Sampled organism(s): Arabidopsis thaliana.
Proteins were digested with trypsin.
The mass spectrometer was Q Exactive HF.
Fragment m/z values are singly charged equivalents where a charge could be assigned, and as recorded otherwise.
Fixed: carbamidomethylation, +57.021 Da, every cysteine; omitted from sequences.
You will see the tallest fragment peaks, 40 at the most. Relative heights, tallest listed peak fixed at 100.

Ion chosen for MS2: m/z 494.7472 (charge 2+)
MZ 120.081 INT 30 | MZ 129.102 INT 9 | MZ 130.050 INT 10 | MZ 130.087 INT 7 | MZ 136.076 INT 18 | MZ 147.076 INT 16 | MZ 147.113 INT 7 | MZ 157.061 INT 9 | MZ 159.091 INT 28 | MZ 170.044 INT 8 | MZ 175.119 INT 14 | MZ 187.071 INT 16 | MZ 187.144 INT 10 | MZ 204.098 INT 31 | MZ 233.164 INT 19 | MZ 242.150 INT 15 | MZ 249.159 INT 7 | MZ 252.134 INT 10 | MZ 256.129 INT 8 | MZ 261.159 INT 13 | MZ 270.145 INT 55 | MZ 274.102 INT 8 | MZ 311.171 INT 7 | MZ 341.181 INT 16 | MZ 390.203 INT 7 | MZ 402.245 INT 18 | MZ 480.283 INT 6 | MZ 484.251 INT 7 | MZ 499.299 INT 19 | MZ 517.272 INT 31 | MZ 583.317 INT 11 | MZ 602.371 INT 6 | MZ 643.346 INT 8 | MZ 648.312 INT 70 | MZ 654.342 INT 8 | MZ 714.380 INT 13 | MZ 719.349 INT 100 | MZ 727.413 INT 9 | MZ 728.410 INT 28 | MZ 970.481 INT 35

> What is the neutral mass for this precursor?
It is 987.480 Da, since (m/z − 1.00728) × 2 gives that value.

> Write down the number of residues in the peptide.
Its length is 8 residues.

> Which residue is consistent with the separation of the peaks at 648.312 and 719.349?
Measured gap 71.037 versus residue mass 71.037: a match to alanine (A).

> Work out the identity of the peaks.
* 175.119 = y1
* 402.245 = y3
* 517.272 = y4
* 648.312 = y5
* 719.349 = y6
* 157.061 = b1
* 270.145 = b2
* 341.181 = b3
* 252.134 = b2-H2O
* 242.150 = a2

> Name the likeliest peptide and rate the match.
(+27.99)-QLAMDNIR (good, 90%)